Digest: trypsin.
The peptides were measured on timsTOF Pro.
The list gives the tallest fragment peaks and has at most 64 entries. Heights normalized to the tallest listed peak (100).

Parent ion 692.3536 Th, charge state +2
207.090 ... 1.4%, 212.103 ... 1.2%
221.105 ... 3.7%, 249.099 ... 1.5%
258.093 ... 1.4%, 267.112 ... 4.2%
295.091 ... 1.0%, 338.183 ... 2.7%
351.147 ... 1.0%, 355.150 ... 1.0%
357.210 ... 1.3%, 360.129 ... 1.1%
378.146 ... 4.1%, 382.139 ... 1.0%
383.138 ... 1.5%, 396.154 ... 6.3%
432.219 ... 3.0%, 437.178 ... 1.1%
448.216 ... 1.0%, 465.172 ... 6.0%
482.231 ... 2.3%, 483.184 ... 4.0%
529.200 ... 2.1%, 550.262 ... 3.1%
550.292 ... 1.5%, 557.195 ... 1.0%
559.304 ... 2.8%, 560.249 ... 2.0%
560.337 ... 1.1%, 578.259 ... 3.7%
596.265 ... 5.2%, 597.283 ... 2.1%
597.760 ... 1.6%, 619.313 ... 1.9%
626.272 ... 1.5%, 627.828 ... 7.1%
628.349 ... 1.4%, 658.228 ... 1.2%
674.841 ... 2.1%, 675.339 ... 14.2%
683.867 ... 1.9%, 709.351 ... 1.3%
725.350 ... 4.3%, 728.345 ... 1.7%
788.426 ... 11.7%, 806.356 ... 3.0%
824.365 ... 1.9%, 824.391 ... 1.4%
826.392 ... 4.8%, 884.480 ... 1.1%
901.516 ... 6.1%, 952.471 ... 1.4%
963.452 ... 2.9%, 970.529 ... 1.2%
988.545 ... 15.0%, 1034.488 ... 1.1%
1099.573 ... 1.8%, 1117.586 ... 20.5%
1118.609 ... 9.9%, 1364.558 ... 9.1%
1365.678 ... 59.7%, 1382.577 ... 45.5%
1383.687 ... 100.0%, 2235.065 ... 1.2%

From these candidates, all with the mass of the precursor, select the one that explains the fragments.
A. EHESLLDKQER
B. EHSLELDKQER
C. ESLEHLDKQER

A, which is EHESLLDKQER. Per candidate, the matched b and y ions number 15 for A, 11 for B and 8 for C.

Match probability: 0.99
Annotation:
- y3, 432.219
- y5, 675.339
- y6, 788.426
- y7, 901.516
- y8, 988.545
- y9, 1117.586
- y9²⁺, 559.304
- y10²⁺, 627.828
- b2, 267.112
- b3, 396.154
- b4, 483.184
- b5, 596.265
- b6, 709.351
- b7, 824.391
- b8, 952.471
- y7-NH3, 884.480
- y8-H2O, 970.529
- y9-H2O, 1099.573
- y9-H2O²⁺, 550.292
- y10-NH3²⁺, 619.313
- b2-H2O, 249.099
- b3-H2O, 378.146
- b4-H2O, 465.172
- b5-H2O, 578.259
- b7-H2O, 806.356
- parent, 1383.687